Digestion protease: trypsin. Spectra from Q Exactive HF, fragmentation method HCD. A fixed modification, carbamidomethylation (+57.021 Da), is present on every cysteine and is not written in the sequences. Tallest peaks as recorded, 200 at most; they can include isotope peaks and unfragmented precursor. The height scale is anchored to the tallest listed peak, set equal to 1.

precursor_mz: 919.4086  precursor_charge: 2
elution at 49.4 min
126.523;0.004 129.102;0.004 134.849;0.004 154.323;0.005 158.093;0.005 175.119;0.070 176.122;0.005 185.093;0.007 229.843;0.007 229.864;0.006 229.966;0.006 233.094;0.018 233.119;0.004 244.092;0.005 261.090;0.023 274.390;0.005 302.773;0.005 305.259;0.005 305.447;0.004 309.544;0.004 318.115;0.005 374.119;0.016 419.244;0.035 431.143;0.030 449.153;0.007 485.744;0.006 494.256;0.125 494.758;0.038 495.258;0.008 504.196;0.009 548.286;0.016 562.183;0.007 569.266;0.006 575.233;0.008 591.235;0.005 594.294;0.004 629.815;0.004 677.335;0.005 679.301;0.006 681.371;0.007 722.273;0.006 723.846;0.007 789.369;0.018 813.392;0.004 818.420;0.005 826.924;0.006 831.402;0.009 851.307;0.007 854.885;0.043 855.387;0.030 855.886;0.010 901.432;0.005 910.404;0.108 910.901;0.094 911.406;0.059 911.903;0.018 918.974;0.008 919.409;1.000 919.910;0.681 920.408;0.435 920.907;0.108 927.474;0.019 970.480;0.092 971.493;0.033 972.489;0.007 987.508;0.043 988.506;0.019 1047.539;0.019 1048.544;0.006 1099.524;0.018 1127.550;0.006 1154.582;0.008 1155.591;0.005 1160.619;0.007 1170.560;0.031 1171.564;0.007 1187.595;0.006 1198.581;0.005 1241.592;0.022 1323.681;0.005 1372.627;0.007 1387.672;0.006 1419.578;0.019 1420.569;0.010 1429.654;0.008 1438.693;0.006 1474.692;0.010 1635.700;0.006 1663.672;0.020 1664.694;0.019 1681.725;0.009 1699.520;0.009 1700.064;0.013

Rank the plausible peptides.
EMMGMAAEPGREELMR, 0.99

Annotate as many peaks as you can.
m/z 919.409: precursor++
m/z 919.910: precursor++ isotope
m/z 920.408: precursor++ 2nd isotope
m/z 494.256: y8++
m/z 910.404: precursor-H2O++
m/z 920.907: precursor++ 3rd isotope
m/z 910.901: precursor-H2O++ isotope
m/z 970.480: y8-NH3
m/z 175.119: y1
m/z 911.406: precursor-H2O++ 2nd isotope
m/z 987.508: y8
m/z 854.885: y15++
m/z 494.758: y8++ isotope
m/z 419.244: y3
m/z 1170.560: y10-NH3
m/z 431.143: b4-H2O
m/z 855.387: y15++ isotope
m/z 261.090: b2
m/z 1241.592: y11-NH3
m/z 1663.672: b15
m/z 988.506: y8 isotope
m/z 1419.578: b13
m/z 233.094: a2
m/z 1099.524: y9-NH3
m/z 789.369: y14++
m/z 911.903: precursor-H2O++ 3rd isotope
m/z 548.286: y4
m/z 374.119: b3-H2O
m/z 855.886: y15++ 2nd isotope
m/z 1429.654: y13-NH3
m/z 495.258: y8++ 2nd isotope
m/z 562.183: b5-H2O
m/z 1171.564: y10-NH3 isotope
m/z 449.153: b4
m/z 851.307: b8
m/z 1372.627: y12-NH3
m/z 723.846: y13++
m/z 1635.700: a15
m/z 569.266: internal PGREE
m/z 485.744: y8-NH3++
m/z 1187.595: y10
m/z 722.273: b7
m/z 677.335: y5
m/z 158.093: y1-NH3
m/z 176.122: y1 isotope
m/z 594.294: y10++
m/z 629.815: y11++

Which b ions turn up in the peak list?
b2, b4, b7, b8, b13 and b15.